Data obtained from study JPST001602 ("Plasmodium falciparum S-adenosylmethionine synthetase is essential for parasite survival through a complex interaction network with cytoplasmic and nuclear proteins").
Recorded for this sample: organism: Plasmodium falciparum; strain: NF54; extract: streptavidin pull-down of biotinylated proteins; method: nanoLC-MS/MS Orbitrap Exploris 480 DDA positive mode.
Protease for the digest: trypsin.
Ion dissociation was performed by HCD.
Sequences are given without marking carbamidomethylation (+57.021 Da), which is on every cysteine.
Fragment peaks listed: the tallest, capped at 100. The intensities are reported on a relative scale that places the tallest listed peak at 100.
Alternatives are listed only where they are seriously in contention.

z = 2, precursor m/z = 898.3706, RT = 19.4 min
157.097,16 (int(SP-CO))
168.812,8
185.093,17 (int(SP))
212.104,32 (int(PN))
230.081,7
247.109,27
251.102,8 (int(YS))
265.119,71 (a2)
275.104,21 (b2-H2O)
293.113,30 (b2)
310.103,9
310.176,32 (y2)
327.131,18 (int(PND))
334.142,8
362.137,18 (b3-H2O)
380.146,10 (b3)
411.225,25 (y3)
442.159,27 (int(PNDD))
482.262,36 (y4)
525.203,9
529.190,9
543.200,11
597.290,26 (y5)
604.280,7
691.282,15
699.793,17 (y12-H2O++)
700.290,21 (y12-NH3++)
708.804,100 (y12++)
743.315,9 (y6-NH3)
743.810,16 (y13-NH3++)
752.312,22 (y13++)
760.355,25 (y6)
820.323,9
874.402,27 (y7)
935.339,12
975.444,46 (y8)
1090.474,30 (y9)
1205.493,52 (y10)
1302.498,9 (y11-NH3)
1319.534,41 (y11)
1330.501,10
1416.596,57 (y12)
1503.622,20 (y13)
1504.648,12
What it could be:
1) EYSPNDDTNYDATYK - 0.99
Chemical formula: C77H106N18O32
Bond coverage: 12 of 14
Order taken from the database: E1-Y2, Y14-K15